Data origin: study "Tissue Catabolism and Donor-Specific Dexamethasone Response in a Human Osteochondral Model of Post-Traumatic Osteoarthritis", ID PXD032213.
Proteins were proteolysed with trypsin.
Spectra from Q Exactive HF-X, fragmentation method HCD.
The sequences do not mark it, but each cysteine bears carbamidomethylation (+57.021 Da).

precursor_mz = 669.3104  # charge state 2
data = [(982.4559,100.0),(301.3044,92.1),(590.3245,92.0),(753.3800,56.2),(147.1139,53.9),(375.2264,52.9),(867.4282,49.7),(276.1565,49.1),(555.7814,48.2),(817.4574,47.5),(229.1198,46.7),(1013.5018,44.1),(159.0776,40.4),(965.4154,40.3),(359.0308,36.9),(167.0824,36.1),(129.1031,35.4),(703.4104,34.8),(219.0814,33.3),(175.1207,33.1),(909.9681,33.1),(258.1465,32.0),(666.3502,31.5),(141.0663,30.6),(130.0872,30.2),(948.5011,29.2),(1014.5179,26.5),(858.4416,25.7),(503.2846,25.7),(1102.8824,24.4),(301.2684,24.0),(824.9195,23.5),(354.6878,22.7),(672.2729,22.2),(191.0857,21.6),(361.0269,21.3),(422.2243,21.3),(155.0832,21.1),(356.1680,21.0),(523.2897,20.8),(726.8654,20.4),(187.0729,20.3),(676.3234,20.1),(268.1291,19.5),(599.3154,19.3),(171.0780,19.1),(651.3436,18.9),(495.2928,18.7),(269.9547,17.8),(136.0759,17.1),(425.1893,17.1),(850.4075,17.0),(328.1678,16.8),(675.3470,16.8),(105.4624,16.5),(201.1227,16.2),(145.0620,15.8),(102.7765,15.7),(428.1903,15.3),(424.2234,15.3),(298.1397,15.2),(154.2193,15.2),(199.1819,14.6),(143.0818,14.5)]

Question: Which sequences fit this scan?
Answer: {"[Gln->pyro-Glu]-QMIDNSYQVEK": 0.99}

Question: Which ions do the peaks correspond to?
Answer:
ion	m/z
y1-H2O	129.1031
y1-NH3	130.0872
Imm-Y	136.0759
y1	147.1139
y2-H2O	258.1465
y2	276.1565
a3	328.1678
b3	356.1680
y3	375.2264
y4	503.2846
y5	666.3502
b6	672.2729
y6	753.3800
y7-NH3	850.4075
y7	867.4282
y8-NH3	965.4154
y8	982.4559

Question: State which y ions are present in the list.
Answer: y1, y2, y3, y4, y5, y6, y7 and y8.

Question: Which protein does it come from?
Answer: Chitinase-3-like protein 2 (CHI3L2, Q15782), residues 189 to 199.